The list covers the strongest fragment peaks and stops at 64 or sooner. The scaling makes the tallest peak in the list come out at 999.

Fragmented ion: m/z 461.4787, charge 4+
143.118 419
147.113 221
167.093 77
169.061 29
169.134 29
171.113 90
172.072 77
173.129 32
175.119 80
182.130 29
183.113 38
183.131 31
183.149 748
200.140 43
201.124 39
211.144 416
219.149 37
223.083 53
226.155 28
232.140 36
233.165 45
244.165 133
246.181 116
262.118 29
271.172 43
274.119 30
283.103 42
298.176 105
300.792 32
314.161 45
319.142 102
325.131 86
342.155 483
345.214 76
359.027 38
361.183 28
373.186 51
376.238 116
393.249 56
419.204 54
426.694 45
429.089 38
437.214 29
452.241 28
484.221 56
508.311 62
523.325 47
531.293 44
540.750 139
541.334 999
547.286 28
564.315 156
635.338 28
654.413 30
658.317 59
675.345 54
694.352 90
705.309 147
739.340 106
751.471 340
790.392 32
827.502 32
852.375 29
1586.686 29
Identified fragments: 147.113 -> y1 | 246.181 -> y2 | 314.161 -> a2 | 319.142 -> internal GNF | 342.155 -> b2 | 393.249 -> y3 | 426.694 -> b6++ | 484.221 -> b12+++ | 540.750 -> b8++ | 547.286 -> y5-NH3 | 564.315 -> y5 | 675.345 -> y6-NH3 | 705.309 -> b5 | 739.340 -> internal PEHFLD | 852.375 -> b6
Best candidate: FH[+57.0215]PEHFLDAQGNFVK
Assignment confidence: 0.45
Other contenders: [+57.0215]-FHPEHFLDAQGNFVK - 0.25
Positional isomers that this scan does not fully resolve.

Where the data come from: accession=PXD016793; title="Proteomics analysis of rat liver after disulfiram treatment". Origin (species): Rattus norvegicus. The study asks how long-term dietary disulfiram changes the liver proteome in relation to its anti-obesity effects. Male Sprague-Dawley rats were fed standard diet alone or supplemented with a low or high dose of disulfiram for 12 weeks (8 per group). Livers were analysed by label-free proteomics. Conditions of this sample: strain: Sprague-Dawley; material: liver; treatment: disulfiram; dose: 100 mg/kg body weight; medium: standard diet; time: 12 weeks. Enzymatic digestion was performed using trypsin. Instrument: Q Exactive (fragmentation by HCD).